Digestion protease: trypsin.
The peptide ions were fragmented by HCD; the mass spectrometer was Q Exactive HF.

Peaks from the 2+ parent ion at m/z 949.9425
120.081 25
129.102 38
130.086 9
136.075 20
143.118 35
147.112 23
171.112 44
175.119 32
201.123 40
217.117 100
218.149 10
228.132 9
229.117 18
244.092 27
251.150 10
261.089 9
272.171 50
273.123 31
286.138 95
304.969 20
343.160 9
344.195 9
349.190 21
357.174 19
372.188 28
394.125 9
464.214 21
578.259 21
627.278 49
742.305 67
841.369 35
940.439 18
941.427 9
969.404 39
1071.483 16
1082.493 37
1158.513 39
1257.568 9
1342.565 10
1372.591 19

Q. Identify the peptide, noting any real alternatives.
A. GIDIQDVSMVVN[Deamidated]YDMAK (prob. 99%)

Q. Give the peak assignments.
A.
* 147.112 = y1
* 218.149 = y2
* 349.190 = y3
* 464.214 = y4
* 627.278 = y5
* 742.305 = y6
* 841.369 = y7
* 940.439 = y8
* 1071.483 = y9
* 1158.513 = y10
* 1257.568 = y11
* 171.112 = b2
* 286.138 = b3
* 129.102 = y1-H2O
* 130.086 = y1-NH3
* 201.123 = y2-NH3
* 143.118 = a2
* 941.427 = precursor-NH3^2
* 229.117 = int ID
* 244.092 = int QD
* 343.160 = int QDV
* 357.174 = int DIQ
* 394.125 = int N[Deamidated]YD
* 136.075 = immonium Y